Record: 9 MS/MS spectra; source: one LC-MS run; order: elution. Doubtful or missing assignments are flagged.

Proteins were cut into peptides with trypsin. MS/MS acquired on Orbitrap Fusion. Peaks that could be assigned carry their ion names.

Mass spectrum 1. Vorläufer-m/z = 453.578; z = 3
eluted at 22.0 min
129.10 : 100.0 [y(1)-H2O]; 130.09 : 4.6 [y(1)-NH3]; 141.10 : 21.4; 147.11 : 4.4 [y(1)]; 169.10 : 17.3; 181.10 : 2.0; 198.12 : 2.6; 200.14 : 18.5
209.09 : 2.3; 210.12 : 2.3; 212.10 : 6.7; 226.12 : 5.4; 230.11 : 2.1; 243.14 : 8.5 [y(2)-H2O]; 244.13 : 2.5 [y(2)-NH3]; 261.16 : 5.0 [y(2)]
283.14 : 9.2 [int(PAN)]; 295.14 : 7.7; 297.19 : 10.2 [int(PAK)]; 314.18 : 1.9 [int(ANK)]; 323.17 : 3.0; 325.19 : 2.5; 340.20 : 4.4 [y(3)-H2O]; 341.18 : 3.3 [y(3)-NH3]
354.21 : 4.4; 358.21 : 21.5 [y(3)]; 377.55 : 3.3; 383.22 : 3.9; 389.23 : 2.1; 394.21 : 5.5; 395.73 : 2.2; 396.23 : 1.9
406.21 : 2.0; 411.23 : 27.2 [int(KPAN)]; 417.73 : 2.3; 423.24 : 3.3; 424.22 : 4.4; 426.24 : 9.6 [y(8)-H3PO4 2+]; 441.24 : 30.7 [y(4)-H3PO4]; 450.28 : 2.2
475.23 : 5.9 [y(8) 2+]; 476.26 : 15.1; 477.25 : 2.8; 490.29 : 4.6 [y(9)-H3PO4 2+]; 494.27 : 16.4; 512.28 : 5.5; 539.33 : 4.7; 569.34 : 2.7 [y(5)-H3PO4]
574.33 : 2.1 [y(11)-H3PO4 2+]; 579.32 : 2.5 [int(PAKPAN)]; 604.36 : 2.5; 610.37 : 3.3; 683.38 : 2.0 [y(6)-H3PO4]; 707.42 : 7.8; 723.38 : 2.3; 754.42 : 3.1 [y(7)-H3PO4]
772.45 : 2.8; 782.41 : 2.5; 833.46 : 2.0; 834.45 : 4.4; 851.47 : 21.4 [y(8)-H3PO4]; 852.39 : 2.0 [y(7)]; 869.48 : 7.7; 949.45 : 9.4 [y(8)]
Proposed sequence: IPAKPANKT[Phospho]PNK (confidence 0.98)
Calculated monoisotopic mass: 1357.7119 Da
Cleavages seen: 5 of 11
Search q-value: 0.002
Order not shown by the fragments: I1-K4, A6-T9

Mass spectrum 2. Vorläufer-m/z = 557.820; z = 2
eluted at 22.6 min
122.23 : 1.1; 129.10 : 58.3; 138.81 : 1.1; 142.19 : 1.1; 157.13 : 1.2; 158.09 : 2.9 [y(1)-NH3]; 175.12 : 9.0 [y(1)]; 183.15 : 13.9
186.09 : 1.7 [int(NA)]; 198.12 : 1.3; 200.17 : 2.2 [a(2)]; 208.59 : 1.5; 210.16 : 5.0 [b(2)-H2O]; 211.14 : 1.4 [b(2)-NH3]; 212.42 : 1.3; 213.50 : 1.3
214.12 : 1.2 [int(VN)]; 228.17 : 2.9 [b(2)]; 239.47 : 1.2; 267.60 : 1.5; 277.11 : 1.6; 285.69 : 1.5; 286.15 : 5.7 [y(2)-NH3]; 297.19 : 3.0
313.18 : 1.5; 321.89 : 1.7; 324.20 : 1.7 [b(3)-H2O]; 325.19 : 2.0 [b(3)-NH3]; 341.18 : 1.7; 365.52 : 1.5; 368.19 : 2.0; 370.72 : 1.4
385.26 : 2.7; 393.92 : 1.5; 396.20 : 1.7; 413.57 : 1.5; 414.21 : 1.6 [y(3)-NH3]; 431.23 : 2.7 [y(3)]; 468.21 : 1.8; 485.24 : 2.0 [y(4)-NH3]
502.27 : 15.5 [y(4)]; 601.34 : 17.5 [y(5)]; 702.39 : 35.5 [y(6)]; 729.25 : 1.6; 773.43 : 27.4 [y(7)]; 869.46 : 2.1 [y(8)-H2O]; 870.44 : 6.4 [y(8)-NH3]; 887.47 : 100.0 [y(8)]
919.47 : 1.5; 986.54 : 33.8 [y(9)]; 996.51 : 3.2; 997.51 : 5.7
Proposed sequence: KVNATVAQQR (confidence 0.99)
Calculated monoisotopic mass: 1113.6255 Da
Cleavages seen: 8 of 9
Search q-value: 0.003
Order not shown by the fragments: none

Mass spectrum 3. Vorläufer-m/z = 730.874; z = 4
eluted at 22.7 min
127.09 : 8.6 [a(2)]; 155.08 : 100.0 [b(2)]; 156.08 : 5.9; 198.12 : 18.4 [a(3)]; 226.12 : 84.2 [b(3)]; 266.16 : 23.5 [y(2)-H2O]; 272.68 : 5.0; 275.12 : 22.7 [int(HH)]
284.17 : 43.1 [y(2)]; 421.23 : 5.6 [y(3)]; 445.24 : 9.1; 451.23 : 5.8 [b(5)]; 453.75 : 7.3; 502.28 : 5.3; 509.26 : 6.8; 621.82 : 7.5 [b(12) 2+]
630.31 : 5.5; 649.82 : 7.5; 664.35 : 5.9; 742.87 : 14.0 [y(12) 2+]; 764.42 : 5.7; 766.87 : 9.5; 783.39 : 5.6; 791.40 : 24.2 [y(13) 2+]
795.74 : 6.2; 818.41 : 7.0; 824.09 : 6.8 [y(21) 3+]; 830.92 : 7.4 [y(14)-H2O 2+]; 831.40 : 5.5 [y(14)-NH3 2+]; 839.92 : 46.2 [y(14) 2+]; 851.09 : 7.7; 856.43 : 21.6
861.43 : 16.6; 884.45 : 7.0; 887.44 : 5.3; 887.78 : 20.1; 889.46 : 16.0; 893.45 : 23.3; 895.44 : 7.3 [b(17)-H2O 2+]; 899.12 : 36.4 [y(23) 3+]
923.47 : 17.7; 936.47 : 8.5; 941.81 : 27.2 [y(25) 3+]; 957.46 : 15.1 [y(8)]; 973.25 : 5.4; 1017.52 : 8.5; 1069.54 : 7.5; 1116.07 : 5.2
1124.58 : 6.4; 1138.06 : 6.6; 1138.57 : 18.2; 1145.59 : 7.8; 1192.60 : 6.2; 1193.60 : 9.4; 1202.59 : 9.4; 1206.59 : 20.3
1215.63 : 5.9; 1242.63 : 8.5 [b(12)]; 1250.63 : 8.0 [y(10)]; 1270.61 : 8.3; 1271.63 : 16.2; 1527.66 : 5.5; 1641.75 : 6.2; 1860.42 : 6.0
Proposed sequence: PGAPQPRPNAQQPPPHHRPSSQHHHK (confidence 0.90)
Calculated monoisotopic mass: 2919.4614 Da
Cleavages seen: 11 of 25
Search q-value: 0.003
Order not shown by the fragments: P4-Q5, P6-Q12, P15-H16, H17-R18, P19-H23, H25-K26

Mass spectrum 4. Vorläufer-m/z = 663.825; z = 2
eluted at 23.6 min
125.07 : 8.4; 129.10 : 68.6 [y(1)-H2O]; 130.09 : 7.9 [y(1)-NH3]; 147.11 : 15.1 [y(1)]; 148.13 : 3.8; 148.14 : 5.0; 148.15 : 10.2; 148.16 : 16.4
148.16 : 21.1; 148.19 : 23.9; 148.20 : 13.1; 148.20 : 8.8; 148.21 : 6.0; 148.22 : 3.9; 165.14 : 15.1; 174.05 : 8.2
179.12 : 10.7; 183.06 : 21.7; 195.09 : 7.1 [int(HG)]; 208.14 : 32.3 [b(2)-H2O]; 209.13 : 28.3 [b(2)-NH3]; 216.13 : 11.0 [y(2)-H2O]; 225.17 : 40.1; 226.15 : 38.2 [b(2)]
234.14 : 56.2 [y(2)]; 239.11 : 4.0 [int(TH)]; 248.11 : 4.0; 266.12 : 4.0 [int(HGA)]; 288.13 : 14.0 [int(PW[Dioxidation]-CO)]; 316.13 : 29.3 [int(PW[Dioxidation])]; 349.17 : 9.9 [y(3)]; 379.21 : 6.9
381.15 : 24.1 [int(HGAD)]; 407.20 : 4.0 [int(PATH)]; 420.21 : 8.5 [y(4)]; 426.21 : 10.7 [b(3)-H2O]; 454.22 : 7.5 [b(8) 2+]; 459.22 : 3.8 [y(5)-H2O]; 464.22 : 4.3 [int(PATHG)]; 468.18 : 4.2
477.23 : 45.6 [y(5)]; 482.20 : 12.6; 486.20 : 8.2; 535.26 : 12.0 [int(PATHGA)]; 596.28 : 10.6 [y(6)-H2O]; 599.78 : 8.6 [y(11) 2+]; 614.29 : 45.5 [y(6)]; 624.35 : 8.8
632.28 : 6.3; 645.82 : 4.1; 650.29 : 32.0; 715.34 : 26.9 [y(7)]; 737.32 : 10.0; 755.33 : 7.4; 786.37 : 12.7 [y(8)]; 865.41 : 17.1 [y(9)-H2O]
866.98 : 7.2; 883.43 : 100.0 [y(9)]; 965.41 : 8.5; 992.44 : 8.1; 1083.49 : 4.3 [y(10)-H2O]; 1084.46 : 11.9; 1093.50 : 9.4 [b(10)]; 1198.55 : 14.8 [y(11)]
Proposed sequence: KPW[Dioxidation]PATHGADSK (confidence 0.90)
Calculated monoisotopic mass: 1325.6364 Da
Cleavages seen: 11 of 11
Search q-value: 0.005
Order not shown by the fragments: none

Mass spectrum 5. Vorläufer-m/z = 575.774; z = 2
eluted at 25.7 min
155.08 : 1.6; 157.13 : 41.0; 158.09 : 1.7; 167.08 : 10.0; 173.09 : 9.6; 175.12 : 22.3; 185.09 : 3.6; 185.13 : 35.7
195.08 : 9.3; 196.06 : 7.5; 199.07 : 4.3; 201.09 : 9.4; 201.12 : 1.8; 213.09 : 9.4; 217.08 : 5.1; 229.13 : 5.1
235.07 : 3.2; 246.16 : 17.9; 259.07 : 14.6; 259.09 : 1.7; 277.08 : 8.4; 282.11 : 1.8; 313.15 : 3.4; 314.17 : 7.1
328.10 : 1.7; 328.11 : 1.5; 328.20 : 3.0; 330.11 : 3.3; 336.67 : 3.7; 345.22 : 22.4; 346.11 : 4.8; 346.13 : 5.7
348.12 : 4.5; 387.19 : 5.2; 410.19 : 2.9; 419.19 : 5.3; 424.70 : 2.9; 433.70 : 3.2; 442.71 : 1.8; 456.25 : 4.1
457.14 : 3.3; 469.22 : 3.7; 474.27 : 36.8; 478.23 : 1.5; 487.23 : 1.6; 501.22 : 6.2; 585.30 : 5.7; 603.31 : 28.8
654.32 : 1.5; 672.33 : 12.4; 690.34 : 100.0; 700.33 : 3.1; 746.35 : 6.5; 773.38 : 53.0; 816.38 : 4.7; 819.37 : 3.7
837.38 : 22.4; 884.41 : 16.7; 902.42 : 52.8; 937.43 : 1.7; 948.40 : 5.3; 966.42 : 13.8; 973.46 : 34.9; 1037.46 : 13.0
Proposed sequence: none found

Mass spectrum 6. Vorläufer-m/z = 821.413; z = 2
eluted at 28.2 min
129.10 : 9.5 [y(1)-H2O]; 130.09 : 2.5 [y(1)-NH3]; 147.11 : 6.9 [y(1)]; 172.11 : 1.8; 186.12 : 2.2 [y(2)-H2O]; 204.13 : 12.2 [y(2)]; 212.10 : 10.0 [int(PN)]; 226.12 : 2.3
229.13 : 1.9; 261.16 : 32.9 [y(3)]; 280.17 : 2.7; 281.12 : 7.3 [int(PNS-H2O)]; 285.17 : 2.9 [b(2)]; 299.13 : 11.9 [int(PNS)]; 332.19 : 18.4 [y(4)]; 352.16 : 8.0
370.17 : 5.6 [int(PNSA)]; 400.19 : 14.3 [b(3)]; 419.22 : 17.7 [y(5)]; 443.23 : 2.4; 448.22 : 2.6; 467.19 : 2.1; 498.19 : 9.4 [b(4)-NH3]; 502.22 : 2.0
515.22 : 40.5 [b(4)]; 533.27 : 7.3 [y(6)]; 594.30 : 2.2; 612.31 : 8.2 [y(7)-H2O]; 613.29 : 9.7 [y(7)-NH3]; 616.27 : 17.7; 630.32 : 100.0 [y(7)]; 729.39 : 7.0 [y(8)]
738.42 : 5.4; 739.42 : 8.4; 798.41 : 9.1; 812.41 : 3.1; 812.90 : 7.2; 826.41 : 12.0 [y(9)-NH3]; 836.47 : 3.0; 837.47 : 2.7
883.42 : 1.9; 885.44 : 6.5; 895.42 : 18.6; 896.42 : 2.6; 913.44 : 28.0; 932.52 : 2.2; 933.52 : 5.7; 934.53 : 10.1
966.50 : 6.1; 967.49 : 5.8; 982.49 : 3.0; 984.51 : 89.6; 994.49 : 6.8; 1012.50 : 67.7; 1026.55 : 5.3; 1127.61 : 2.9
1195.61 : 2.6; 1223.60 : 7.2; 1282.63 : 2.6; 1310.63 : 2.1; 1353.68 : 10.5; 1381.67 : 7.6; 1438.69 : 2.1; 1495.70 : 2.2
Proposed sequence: RQDDAPLNVPNSAGGK at M+3 (confidence 0.70); RQDDAPLN[Deamidated]VPNSAGGK at M+2 (confidence 0.20)

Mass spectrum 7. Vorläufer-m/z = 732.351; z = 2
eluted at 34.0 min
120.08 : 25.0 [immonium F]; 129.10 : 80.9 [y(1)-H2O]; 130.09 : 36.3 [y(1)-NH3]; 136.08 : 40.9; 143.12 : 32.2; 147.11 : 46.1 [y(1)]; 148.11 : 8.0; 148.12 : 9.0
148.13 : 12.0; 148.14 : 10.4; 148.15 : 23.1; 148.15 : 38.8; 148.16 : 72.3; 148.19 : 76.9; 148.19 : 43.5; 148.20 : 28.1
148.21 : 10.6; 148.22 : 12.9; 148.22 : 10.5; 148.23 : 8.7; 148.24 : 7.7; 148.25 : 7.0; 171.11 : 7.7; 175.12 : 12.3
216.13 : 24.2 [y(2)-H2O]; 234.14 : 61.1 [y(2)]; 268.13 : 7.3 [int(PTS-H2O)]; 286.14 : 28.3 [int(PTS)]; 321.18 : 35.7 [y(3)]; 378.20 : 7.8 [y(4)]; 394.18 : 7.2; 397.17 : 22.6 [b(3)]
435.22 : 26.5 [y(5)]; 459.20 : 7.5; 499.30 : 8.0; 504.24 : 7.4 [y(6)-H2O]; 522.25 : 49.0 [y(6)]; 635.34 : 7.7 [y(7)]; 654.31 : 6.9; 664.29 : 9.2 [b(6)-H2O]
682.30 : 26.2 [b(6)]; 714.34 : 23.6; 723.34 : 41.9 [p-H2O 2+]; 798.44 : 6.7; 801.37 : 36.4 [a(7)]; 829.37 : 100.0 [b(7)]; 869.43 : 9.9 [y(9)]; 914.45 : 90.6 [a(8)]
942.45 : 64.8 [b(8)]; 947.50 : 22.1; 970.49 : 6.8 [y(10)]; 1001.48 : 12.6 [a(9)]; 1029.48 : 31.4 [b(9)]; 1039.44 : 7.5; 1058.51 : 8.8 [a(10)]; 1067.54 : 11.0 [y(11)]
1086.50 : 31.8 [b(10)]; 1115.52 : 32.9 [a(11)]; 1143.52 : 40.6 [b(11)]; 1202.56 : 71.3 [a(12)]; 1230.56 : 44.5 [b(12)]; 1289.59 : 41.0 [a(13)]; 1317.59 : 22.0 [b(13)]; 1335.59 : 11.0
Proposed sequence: C[Pyro-carbamidomethyl]PRPTSFISGGSSK (confidence 0.70); none of these (confidence 0.30)

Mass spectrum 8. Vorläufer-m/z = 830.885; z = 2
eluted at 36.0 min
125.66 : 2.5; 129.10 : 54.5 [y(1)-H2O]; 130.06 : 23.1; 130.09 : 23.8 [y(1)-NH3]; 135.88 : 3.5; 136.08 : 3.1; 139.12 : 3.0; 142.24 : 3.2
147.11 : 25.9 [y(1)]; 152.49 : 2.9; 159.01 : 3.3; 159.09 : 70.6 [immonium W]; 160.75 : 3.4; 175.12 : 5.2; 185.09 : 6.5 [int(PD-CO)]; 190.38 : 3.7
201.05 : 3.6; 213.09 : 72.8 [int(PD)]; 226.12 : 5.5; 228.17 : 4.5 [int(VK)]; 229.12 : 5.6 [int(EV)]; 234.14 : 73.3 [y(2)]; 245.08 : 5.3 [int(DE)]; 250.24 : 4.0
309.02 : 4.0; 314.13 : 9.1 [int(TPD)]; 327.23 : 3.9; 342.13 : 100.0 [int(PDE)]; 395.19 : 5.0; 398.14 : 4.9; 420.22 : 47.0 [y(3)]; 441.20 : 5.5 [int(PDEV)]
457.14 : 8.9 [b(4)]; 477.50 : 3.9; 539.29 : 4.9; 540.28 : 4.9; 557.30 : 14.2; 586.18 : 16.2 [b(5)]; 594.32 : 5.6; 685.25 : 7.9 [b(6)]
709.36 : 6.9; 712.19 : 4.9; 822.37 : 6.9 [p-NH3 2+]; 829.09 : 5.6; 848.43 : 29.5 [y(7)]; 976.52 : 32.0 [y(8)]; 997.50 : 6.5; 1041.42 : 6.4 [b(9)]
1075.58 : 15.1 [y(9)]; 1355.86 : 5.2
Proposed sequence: C[Pyro-carbamidomethyl]TPDEVKNNSLWSK (confidence 0.70); none of these (confidence 0.30)

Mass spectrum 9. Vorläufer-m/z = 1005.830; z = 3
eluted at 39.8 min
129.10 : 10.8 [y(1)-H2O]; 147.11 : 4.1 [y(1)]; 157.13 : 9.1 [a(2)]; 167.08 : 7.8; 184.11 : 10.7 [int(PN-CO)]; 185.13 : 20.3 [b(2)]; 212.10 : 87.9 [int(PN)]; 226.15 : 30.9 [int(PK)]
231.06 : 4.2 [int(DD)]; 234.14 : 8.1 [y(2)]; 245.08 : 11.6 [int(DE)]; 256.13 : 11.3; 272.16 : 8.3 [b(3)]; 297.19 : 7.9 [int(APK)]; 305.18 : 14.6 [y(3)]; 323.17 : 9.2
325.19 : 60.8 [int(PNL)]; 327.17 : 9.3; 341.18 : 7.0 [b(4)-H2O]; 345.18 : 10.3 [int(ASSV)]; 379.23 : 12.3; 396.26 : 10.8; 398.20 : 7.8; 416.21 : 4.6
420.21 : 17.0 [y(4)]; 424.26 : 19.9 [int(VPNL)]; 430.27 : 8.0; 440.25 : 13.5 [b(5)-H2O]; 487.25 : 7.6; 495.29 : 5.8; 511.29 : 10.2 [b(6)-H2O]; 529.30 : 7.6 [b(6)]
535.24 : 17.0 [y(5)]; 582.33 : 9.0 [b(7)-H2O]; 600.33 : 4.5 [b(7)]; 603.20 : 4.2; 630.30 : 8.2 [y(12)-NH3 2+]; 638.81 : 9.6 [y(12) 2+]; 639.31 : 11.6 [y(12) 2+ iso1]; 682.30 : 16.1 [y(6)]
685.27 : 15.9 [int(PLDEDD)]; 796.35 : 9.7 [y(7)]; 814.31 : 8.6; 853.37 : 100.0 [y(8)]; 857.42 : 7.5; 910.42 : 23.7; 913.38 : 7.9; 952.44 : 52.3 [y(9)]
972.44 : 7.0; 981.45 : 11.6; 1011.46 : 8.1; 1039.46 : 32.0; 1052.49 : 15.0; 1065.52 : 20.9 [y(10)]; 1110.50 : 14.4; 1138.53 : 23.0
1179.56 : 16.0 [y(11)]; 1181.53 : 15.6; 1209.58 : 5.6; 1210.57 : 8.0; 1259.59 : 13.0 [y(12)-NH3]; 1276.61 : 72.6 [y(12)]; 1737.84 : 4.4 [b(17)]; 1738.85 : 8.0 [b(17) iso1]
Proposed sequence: LASSVAAPKPLDEDDEVPNLVGNFDDASK at M+2 (confidence 0.99)
Calculated monoisotopic mass: 3012.4564 Da
Cleavages seen: 16 of 28
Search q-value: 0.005
Order not shown by the fragments: L1-A2, S4-A6, P8-V17